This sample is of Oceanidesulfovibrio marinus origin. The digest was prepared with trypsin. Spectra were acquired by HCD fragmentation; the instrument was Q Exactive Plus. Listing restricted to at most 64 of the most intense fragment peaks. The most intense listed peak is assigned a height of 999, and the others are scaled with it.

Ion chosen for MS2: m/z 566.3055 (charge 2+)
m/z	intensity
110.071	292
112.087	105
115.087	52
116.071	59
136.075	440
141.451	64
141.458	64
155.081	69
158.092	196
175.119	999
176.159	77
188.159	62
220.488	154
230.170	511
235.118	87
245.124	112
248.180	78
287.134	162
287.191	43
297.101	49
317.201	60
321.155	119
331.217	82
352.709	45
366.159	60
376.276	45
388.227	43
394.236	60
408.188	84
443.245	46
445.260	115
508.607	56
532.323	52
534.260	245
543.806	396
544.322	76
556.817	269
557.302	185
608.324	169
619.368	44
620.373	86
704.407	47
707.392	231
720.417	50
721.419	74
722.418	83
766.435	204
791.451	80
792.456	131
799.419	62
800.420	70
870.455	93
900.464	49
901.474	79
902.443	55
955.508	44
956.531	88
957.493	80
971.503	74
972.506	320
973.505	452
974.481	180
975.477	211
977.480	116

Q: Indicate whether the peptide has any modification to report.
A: Yes. What should be reported: a TMT 6/10/11-plex tag on the N-terminus.

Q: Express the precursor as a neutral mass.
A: The m/z less the proton mass (1.00728), all multiplied by 2, is 1130.596 Da.

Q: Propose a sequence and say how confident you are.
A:
  [TMT6plex]-SQYVYSR (0.99)

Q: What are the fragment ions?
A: 112.09 immonium R-17 | 136.08 immonium Y | 158.09 y1-17 | 175.12 y1 | 230.17 intact tag | 245.12 y2-17 | 317.20 b1 | 408.19 y3-17 | 445.26 b2 | 557.30 p-18^2 | 608.32 b3 | 707.39 b4 | 870.46 b5 | 957.49 b6

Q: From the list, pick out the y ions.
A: y1.

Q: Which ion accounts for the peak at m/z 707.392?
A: m/z 707.392 is identified as b4, representing the first 4 residues (SQYV), charge 1+.

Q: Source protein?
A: Aminotransferase (E8L03_07495, A0ABX6NGE0), residues 276 to 282; the same sequence is also encoded elsewhere (other genes: 1).